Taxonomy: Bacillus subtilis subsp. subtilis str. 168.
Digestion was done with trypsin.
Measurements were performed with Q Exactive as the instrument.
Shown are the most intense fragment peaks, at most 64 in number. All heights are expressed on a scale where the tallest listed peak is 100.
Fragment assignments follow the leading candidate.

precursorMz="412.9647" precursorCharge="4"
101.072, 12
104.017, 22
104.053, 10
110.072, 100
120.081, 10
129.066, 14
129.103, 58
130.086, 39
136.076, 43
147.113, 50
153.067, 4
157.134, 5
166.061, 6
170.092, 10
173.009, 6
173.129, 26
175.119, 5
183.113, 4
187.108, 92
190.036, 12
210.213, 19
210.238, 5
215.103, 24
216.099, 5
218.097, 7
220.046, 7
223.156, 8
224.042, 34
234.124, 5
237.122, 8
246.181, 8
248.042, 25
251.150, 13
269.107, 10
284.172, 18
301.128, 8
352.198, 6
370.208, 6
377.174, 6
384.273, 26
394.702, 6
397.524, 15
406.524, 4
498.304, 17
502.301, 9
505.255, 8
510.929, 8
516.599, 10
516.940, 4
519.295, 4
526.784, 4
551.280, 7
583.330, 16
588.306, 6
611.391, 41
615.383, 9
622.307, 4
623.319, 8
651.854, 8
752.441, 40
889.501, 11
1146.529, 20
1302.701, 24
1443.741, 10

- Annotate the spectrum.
  147.113 = y1 +K | 246.181 = y2 +V | 502.301 = y4 +QQ | 615.383 = y5 +L | 752.441 = y6 +H | 889.501 = y7 +H | 526.784 = y8++ +Y | 583.330 = y9++ +L | 1302.701 = y10 +H | 651.854 = y10++ | 516.599 = y12+++ +NM | 216.099 = b2 +TN | 129.103 = y1-H2O | 130.086 = y1-NH3 | 370.208 = int LQQ | 101.072 = immonium Q | 104.053 = immonium M | 110.072 = immonium H | 136.076 = immonium Y

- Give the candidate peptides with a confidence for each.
  1. TNMHLYHHLQQVK (near certain, 99%)

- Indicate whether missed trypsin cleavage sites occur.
  Count: 0.

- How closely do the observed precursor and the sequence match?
  Since the calculated m/z is 412.9649, the error works out to -0.4 ppm.

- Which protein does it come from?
  Probable oxidoreductase YyaE (yyaE, P37519), residues 173 to 185.

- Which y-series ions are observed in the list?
  y1, y2, y4, y5, y6, y7, y8, y9, y10 and y12.